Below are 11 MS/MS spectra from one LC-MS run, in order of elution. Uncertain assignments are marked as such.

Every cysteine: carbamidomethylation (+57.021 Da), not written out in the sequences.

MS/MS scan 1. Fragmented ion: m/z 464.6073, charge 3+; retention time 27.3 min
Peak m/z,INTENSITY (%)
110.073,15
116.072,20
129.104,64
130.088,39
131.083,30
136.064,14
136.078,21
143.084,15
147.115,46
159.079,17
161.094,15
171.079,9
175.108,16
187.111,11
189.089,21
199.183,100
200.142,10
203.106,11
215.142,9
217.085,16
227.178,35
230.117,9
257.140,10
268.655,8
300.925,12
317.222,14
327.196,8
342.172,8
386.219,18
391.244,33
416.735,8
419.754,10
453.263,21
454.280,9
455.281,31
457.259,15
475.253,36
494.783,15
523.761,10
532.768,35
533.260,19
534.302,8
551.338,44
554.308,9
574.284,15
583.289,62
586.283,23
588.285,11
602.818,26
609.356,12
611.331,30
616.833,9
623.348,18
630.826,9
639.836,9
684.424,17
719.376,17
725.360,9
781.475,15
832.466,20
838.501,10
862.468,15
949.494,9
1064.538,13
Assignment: (carb)-GRPVTGPGNRPLK
Conf.: likely
Annotated peaks:
| m/z | ion |
|---|---|
| 129.104 | y1-H2O |
| 130.088 | y1-NH3 |
| 147.115 | y1 |
| 257.140 | b2 |
| 268.655 | b5-H2O²⁺ |
| 391.244 | y7²⁺ |
| 419.754 | y8²⁺ |
| 453.263 | b4 |
| 454.280 | int RPVT |
| 554.308 | b5 |
| 611.331 | b6 |
| 623.348 | b12²⁺ |
| 684.424 | y6 |
| 781.475 | y7 |
| 838.501 | y8 |

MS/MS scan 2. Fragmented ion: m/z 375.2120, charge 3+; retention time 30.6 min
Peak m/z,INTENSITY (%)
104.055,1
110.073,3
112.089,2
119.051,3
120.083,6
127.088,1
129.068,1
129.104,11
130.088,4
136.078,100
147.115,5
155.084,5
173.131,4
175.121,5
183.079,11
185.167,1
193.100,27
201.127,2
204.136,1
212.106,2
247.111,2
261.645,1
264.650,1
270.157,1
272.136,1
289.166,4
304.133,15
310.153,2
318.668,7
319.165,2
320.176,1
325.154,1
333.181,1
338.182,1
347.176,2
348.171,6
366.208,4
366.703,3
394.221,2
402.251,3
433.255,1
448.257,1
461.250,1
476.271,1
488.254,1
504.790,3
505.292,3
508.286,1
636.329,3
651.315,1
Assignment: RKQDFGMIK as its M+1 isotope
Conf.: long shot
Annotated peaks:
| m/z | ion |
|---|---|
| 104.055 | imm(M) |
| 120.083 | imm(F) |
| 130.088 | y1-NH3 |
| 147.115 | y1 |
| 264.650 | b4²⁺ |
| 338.182 | b5²⁺ |
| 448.257 | y4 |

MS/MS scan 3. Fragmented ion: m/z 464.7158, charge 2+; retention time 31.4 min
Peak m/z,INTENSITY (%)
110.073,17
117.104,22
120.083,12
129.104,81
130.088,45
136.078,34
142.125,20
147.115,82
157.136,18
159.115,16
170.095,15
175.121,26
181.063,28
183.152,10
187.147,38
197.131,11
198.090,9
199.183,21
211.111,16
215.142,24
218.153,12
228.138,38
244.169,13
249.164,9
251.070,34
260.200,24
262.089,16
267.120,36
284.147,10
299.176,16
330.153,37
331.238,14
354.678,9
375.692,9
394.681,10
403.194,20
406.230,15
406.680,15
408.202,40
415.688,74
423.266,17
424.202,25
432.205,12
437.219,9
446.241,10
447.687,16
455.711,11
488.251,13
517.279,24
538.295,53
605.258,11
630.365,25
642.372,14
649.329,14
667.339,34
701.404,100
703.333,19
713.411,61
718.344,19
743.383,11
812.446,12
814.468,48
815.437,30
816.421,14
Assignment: NM(ox)EDYLK
Conf.: near certain
Annotated peaks:
| m/z | ion |
|---|---|
| 129.104 | y1-H2O |
| 130.088 | y1-NH3 |
| 136.078 | imm(Y) |
| 147.115 | y1 |
| 198.090 | b2-CH4SO |
| 260.200 | y2 |
| 262.089 | b2 |
| 423.266 | y3 |
| 455.711 | precursor-H2O²⁺ |
| 538.295 | y4 |
| 649.329 | y5-H2O |
| 667.339 | y5 |

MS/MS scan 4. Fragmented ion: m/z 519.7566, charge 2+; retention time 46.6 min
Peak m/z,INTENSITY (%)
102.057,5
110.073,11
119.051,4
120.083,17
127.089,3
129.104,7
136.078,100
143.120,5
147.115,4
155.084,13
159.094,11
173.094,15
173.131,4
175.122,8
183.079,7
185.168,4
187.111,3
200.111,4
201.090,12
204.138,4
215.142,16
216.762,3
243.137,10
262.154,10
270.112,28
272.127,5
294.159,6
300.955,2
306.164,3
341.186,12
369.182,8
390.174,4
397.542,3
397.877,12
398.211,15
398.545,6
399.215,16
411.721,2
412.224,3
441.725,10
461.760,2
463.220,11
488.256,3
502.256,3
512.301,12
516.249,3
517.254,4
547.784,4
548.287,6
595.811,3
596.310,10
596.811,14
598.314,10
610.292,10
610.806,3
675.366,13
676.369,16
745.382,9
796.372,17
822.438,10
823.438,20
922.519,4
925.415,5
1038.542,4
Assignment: IEWFGSN(deam)GK
Conf.: very likely
Annotated peaks:
| m/z | ion |
|---|---|
| 102.057 | imm(E) |
| 120.083 | imm(F) |
| 129.104 | y1-H2O |
| 147.115 | y1 |
| 159.094 | imm(W) |
| 187.111 | y2-NH3 |
| 204.138 | y2 |
| 215.142 | a2 |
| 243.137 | b2 |
| 390.174 | y7-NH3²⁺ |
| 463.220 | y5 |
| 610.292 | y6 |
| 796.372 | y7 |
| 925.415 | y8 |

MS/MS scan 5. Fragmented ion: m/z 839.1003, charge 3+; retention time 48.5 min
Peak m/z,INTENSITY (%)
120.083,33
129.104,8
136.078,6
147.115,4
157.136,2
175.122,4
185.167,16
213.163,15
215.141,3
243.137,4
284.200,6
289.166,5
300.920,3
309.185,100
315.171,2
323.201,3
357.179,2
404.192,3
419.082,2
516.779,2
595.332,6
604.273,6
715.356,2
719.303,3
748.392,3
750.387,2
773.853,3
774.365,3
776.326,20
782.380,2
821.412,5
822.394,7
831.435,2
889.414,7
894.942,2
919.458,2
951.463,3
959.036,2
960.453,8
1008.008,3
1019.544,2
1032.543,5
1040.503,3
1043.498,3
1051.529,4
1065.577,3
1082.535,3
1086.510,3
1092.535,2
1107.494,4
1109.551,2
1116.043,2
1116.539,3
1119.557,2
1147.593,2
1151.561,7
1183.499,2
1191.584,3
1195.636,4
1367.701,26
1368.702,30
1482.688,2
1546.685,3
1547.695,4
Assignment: VLAESLNLKPENVM(ox)AIGDAENDR as its M+1 isotope
Conf.: near certain
Annotated peaks:
| m/z | ion |
|---|---|
| 175.122 | y1 |
| 185.167 | a2 |
| 213.163 | b2 |
| 284.200 | b3 |
| 315.171 | int SLN |
| 357.179 | int AIGD |
| 404.192 | y3 |
| 604.273 | y5 |
| 719.303 | y6 |
| 773.853 | y14²⁺ |
| 776.326 | y7 |
| 889.414 | y8 |
| 951.463 | y17²⁺ |
| 960.453 | y9 |
| 1008.008 | y18²⁺ |
| 1051.529 | y19²⁺ |
| 1107.494 | y10 |
| 1116.043 | y20²⁺ |
| 1116.539 | y20²⁺+i |
| 1151.561 | y21²⁺ |
| 1546.685 | y14 |
| 1547.695 | y14+i |

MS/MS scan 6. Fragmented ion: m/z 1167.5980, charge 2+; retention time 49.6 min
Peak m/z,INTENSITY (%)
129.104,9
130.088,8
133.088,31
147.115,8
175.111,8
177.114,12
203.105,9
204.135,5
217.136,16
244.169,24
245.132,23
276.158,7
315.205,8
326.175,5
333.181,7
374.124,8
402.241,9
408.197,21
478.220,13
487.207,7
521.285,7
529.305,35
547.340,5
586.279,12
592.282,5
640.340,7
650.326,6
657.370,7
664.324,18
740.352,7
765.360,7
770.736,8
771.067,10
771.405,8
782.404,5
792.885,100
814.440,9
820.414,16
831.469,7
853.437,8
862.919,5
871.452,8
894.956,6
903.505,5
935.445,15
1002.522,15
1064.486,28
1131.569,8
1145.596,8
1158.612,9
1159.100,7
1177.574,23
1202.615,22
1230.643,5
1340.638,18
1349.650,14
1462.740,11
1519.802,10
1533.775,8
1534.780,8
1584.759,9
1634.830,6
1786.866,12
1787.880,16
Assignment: IVDEELTALM(ox)GGEQSTIQSAPK as its M+1 isotope
Conf.: near certain
Annotated peaks:
| m/z | ion |
|---|---|
| 129.104 | y1-H2O |
| 130.088 | y1-NH3 |
| 147.115 | y1 |
| 244.169 | y2 |
| 315.205 | y3 |
| 374.124 | int DEE |
| 402.241 | y4 |
| 487.207 | int DEEL |
| 586.279 | b5 |
| 782.404 | b7-H2O |
| 814.440 | y8-NH3 |
| 831.469 | y8 |
| 853.437 | b8-H2O |
| 871.452 | b8 |
| 1131.569 | b10 |
| 1145.596 | y11 |
| 1202.615 | y12 |
| 1349.650 | y13 |
| 1462.740 | y14 |
| 1533.775 | y15 |
| 1534.780 | y15+i |
| 1634.830 | y16 |
| 1786.866 | b17-NH3 |
| 1787.880 | b17-NH3+i |

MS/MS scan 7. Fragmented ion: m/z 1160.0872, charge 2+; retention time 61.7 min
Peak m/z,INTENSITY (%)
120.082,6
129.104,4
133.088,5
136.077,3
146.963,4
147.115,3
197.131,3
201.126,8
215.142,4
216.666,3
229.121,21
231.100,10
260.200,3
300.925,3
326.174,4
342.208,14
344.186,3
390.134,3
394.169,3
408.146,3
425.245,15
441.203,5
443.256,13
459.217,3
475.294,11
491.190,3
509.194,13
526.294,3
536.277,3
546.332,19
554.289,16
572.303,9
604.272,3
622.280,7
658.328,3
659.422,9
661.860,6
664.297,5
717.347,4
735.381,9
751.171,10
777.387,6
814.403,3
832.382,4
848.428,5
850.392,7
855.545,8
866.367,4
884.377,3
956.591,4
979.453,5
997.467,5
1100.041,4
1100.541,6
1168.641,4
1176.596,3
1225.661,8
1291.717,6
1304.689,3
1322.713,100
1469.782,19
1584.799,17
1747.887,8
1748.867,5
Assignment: DLLTEYDFPGD(-h2o)DTPVIAGSALK
Conf.: toss-up
Close rivals: DLLTEYDFPGDD(-h2o)TPVIAGSALK - toss-up
Localization is not certain.
Annotated peaks under the best match:
| m/z | ion |
|---|---|
| 120.082 | imm(F) |
| 129.104 | y1-H2O |
| 136.077 | imm(Y) |
| 147.115 | y1 |
| 197.131 | int PV |
| 201.126 | a2 |
| 215.142 | int LT |
| 229.121 | b2 |
| 231.100 | int TE |
| 260.200 | y2 |
| 326.174 | int LTE-H2O |
| 342.208 | b3 |
| 344.186 | int LTE |
| 390.134 | int EYD-H2O |
| 394.169 | int TEY |
| 408.146 | int EYD |
| 425.245 | b4-H2O |
| 443.256 | b4 |
| 475.294 | y5 |
| 509.194 | int TEYD |
| 546.332 | y6 |
| 554.289 | b5-H2O |
| 572.303 | b5 |
| 659.422 | y7 |
| 661.860 | y14²⁺ |
| 717.347 | b6-H2O |
| 832.382 | b7-H2O |
| 850.392 | b7 |
| 855.545 | y9 |
| 956.591 | y10 |
| 979.453 | b8-H2O |
| 997.467 | b8 |
| 1168.641 | y12 |
| 1225.661 | y13 |
| 1304.689 | y14-H2O |
| 1322.713 | y14 |
| 1469.782 | y15 |
| 1584.799 | y16 |
| 1747.887 | y17 |

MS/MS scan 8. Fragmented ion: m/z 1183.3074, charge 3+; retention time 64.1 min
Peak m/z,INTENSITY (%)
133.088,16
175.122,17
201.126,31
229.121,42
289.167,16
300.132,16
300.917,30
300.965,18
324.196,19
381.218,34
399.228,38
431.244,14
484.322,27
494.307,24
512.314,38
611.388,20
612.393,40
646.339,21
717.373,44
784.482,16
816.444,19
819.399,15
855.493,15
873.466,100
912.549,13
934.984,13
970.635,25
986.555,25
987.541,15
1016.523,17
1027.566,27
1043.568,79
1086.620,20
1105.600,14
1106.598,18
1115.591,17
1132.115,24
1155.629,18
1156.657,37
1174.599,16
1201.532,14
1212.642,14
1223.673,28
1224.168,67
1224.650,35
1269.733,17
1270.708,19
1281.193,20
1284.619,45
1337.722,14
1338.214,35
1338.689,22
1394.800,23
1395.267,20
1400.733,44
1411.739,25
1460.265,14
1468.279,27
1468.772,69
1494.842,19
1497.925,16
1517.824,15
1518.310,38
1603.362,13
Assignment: EVLGLVNFN(deam)NPSPLAAHSETWLLGIGVASQAQGR as its M+1 isotope
Conf.: toss-up
Close rivals: EVLGLVNFNN(deam)PSPLAAHSETWLLGIGVASQAQGR as its M+1 isotope - toss-up
Annotated peaks under the best match:
| m/z | ion |
|---|---|
| 175.122 | y1 |
| 201.126 | a2 |
| 229.121 | b2 |
| 324.196 | b3-H2O |
| 381.218 | b4-H2O |
| 399.228 | b4 |
| 431.244 | y4 |
| 484.322 | a5 |
| 494.307 | b5-H2O |
| 512.314 | b5 |
| 611.388 | b6 |
| 612.393 | b6+i |
| 646.339 | y6 |
| 717.373 | y7 |
| 816.444 | y8 |
| 873.466 | y9 |
| 986.555 | y10 |
| 987.541 | b9 |
| 1043.568 | y11 |
| 1156.657 | y12 |
| 1223.673 | y24²⁺ |
| 1224.168 | y24²⁺+i |
| 1269.733 | y13 |
| 1281.193 | b24²⁺ |
| 1337.722 | b25²⁺ |
| 1338.214 | y26²⁺ |
| 1411.739 | y27²⁺ |
| 1460.265 | y28-NH3²⁺ |
| 1468.772 | y28²⁺ |
| 1518.310 | y29²⁺ |
| 1603.362 | y31²⁺ |

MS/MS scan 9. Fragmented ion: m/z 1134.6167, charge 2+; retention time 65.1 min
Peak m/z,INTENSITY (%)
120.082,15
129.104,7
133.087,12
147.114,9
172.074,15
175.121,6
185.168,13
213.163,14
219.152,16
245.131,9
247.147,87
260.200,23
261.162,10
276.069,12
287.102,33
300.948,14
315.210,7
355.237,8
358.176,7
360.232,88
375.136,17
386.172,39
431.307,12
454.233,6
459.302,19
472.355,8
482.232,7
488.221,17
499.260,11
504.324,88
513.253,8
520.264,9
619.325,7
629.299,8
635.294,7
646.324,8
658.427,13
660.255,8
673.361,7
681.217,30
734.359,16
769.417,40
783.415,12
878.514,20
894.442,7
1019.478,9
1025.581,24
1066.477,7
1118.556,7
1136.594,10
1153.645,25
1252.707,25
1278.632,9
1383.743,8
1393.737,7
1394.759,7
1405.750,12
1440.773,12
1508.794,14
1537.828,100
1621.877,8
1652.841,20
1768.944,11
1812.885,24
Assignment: NGDVIFLDSGTTTSELIPFIK as its M+1 isotope
Conf.: near certain
Annotated peaks:
| m/z | ion |
|---|---|
| 120.082 | imm(F) |
| 129.104 | y1-H2O |
| 147.114 | y1 |
| 172.074 | b2 |
| 260.200 | y2 |
| 287.102 | b3 |
| 358.176 | a4 |
| 360.232 | int VIF |
| 386.172 | b4 |
| 482.232 | b5-NH3 |
| 499.260 | b5 |
| 504.324 | y4 |
| 629.299 | b6-NH3 |
| 646.324 | b6 |
| 1508.794 | y14 |
| 1621.877 | y15 |
| 1768.944 | y16 |

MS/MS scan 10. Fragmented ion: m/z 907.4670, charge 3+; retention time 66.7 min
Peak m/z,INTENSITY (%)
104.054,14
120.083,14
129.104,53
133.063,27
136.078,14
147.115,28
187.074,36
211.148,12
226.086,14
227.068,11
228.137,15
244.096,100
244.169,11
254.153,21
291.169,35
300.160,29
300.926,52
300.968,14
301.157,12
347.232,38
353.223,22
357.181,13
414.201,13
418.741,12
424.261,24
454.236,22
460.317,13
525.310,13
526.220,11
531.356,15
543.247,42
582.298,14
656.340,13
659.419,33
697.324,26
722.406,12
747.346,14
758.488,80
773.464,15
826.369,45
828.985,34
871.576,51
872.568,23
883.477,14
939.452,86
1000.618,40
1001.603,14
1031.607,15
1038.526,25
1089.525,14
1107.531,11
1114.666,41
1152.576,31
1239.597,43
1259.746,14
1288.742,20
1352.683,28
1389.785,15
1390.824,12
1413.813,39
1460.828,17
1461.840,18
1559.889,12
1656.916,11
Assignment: DQYGTTVLQTM(ox)LLSNVLEDQYGSK as its M+1 isotope
Conf.: very likely
Annotated peaks:
| m/z | ion |
|---|---|
| 104.054 | imm(M) |
| 129.104 | y1-H2O |
| 136.078 | imm(Y) |
| 147.115 | y1 |
| 226.086 | b2-H2O |
| 227.068 | b2-NH3 |
| 244.096 | b2 |
| 291.169 | y3 |
| 454.236 | y4 |
| 582.298 | y5 |
| 697.324 | y6 |
| 747.346 | b7-H2O |
| 826.369 | y7 |
| 939.452 | y8 |
| 1038.526 | y9 |
| 1089.525 | b10-H2O |
| 1107.531 | b10 |
| 1152.576 | y10 |
| 1239.597 | y11 |
| 1352.683 | y12 |

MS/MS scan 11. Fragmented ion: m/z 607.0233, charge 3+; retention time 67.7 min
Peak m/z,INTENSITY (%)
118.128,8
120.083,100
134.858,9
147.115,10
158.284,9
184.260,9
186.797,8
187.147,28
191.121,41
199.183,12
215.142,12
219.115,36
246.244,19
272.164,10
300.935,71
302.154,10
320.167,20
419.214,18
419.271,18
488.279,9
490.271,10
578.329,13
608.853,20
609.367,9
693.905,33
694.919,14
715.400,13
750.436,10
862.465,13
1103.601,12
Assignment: FATLGLIQLFHAFNVK
Conf.: near certain
Annotated peaks:
| m/z | ion |
|---|---|
| 120.083 | imm(F) |
| 147.115 | y1 |
| 187.147 | int TL-CO |
| 191.121 | a2 |
| 215.142 | int TL |
| 219.115 | b2 |
| 272.164 | int TLG |
| 302.154 | b3-H2O |
| 320.167 | b3 |
| 488.279 | y8²⁺ |
| 490.271 | b5 |
| 578.329 | y5 |
| 608.853 | y10²⁺ |
| 693.905 | y12²⁺ |
| 715.400 | y6 |
| 862.465 | y7 |
| 1103.601 | y9 |

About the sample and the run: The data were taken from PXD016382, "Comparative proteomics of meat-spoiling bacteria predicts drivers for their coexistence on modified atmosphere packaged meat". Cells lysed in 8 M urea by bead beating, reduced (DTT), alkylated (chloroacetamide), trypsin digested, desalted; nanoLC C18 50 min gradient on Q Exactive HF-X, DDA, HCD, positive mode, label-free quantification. Digestion: trypsin. The fragmentation method was HCD, and the measurements were made on Q Exactive HF-X.